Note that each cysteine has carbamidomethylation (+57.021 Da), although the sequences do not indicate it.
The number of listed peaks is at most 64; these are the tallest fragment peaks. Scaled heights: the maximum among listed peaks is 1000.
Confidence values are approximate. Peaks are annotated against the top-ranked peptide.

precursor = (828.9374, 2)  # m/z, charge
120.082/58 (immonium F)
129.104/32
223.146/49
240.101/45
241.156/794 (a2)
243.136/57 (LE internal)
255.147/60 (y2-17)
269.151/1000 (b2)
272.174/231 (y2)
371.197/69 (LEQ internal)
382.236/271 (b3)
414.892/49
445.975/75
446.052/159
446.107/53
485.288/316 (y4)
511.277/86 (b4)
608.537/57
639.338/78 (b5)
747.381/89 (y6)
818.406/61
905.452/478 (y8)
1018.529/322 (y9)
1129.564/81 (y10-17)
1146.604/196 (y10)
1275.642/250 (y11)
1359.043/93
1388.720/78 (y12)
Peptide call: [Delta:H(2)C(2)]-ELLEQISAFDNVPR
Reliability: fairly high, 90%
Modified residues: an acetaldehyde adduct on the N-terminus; Share of listed intensity explained: 87%; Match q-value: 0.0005; Protein: Cell growth-regulating nucleolar protein (LYAR, Q9NX58); Observed mass: 1655.860 Da

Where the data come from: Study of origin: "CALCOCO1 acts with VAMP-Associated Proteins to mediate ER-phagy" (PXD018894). Sample from Homo sapiens. Recorded for this sample: strain: Flp-In T-REx HEK293; material: cell lysate; genotype: stable expression of EGFP-CALCOCO1; treatment: bait: EGFP-CALCOCO1; extract: GFP immunoprecipitate. Digested with trypsin. Instrument: Q Exactive (fragmentation by HCD).